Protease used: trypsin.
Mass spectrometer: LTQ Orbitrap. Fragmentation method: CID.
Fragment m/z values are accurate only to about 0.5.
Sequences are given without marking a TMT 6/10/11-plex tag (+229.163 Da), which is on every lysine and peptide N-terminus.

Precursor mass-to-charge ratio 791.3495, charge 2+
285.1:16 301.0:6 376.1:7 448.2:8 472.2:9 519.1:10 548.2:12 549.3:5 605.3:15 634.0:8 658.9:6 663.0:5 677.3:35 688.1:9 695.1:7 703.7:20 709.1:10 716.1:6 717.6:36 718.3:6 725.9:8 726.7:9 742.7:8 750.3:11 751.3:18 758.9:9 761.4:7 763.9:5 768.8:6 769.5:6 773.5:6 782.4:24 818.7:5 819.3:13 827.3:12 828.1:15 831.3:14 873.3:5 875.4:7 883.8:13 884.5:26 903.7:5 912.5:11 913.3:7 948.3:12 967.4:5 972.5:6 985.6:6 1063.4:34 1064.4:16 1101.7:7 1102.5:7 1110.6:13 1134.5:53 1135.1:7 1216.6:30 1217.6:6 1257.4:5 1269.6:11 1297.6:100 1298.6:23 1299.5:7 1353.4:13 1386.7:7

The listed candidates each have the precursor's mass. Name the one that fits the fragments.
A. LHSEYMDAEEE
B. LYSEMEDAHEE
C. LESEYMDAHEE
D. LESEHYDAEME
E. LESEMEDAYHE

E = LESEMEDAYHE.

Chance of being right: 99%
Identified fragments: {"1297.6": "b9", "1134.5": "b8", "717.6": "b10^2+", "1063.4": "b7", "782.4": "prec-H2O^2+", "1298.6": "b9 13C", "1064.4": "b7 13C", "285.1": "y2", "1110.6": "y9", "819.3": "b5", "948.3": "b6", "1269.6": "a9", "519.1": "y4", "472.2": "b2", "448.2": "y3"}